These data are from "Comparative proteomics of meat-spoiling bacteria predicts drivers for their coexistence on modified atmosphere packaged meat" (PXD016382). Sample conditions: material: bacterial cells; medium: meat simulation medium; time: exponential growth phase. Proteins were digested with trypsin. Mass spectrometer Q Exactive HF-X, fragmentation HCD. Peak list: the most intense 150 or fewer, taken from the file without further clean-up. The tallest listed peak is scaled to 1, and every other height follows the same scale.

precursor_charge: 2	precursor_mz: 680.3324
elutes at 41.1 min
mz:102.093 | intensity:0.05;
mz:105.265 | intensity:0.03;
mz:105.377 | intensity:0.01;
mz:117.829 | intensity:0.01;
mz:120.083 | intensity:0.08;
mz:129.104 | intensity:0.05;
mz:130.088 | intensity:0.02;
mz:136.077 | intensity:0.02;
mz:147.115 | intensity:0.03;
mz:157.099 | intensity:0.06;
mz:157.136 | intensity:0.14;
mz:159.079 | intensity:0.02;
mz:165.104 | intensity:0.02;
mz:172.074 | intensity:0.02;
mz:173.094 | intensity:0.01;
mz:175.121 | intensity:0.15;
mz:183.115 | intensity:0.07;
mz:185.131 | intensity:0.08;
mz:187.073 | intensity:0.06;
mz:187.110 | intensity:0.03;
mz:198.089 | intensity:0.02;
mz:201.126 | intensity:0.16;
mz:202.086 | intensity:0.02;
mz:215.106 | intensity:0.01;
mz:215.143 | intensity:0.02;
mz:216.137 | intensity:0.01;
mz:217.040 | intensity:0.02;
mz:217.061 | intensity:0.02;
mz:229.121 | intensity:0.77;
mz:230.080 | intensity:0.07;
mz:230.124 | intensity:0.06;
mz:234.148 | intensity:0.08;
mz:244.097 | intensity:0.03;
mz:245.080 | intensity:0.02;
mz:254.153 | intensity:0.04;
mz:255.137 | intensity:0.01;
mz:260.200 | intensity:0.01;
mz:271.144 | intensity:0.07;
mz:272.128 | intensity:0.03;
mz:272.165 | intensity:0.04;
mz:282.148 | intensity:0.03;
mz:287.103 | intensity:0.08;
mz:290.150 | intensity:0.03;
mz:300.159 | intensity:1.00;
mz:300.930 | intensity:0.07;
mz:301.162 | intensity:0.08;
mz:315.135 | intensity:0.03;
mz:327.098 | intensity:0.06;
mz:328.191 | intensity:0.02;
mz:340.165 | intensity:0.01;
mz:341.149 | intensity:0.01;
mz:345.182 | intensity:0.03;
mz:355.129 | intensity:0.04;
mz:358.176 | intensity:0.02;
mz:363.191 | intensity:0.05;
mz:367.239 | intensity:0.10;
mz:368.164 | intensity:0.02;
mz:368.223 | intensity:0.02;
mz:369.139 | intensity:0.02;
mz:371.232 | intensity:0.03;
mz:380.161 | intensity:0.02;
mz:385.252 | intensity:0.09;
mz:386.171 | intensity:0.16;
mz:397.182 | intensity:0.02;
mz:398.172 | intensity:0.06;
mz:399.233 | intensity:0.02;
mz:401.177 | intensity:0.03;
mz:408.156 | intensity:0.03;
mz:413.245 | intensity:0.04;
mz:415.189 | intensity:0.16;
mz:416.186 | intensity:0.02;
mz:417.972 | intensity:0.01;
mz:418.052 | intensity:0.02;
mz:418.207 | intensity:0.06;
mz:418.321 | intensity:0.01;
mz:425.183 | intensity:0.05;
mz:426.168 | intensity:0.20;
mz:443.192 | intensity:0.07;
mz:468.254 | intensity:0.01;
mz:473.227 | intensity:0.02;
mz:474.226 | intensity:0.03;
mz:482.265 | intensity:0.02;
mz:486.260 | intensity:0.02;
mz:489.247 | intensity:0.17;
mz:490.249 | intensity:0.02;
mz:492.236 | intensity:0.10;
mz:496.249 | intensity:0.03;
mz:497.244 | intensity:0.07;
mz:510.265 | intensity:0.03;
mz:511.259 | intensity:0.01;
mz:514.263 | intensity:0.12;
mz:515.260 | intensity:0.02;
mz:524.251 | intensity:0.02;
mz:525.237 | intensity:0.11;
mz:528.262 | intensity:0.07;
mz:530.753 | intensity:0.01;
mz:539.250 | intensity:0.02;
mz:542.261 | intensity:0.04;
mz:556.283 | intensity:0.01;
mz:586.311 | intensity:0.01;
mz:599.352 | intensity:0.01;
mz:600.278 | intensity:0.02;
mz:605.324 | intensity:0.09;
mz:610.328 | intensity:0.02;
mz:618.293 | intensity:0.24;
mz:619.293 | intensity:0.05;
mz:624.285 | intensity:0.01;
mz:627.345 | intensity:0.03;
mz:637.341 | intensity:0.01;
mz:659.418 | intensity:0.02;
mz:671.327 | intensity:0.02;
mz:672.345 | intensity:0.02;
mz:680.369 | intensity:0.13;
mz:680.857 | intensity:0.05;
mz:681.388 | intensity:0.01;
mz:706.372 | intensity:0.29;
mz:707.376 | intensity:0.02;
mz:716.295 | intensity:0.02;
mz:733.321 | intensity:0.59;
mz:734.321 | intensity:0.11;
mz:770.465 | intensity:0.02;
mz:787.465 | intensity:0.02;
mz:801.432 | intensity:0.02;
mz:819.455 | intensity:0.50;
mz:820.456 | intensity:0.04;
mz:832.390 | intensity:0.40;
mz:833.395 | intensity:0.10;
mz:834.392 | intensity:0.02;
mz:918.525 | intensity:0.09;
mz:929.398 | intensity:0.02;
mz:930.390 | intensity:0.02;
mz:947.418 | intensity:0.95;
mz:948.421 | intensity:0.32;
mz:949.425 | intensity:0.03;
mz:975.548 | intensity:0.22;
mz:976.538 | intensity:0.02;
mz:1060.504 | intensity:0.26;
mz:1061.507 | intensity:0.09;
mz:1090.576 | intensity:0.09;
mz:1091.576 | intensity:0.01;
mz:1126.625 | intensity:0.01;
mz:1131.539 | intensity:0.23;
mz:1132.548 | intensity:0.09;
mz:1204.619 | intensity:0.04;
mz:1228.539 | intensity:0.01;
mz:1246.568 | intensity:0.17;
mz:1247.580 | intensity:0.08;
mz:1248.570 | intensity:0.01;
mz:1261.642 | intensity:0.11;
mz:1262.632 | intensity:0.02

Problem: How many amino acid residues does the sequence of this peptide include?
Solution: 12 amino acid residues.

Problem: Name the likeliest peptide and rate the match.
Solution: IDALDVDEAQDR
Match probability: 0.99

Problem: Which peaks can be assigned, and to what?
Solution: 300.159 = b3, 947.418 = y8, 229.121 = b2, 733.321 = y6, 832.390 = y7, 948.421 = y8 iso1, 1060.504 = y9, 618.293 = y5, 1131.539 = y10, 1246.568 = y11, 489.247 = y4, 201.126 = a2, 415.189 = DALD internal, 175.121 = y1, 157.136 = AL-CO internal, 734.321 = y6 iso1, 833.395 = y7 iso1, 385.252 = a4, 1132.548 = y10 iso1, 1061.507 = y9 iso1, 301.162 = b3 iso1, 185.131 = AL internal, 1247.580 = y11 iso1, 230.124 = b2 iso1, 418.207 = y3, 187.073 = DA internal, 619.293 = y5 iso1, 272.165 = a3, 413.245 = b4, 315.135 = AQD internal, 510.265 = b5-H2O, 290.150 = y2, 949.425 = y8 iso2, 187.110 = DV-CO internal, 282.148 = b3-H2O, 627.345 = b6, 244.097 = QD internal, 159.079 = DA-CO internal, 600.278 = y5-H2O, 930.390 = y8-NH3, 245.080 = DE internal, 328.191 = LDV internal, 490.249 = y4 iso1, 834.392 = y7 iso2, 671.327 = precursor-H2O^2, 716.295 = y6-NH3, 530.753 = y9^2, 599.352 = a6, 215.106 = DV internal

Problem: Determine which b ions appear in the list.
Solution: b2, b3, b4 and b6.

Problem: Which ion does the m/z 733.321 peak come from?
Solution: m/z 733.321, ion y6, the last 6 residues (DEAQDR), charge 1+.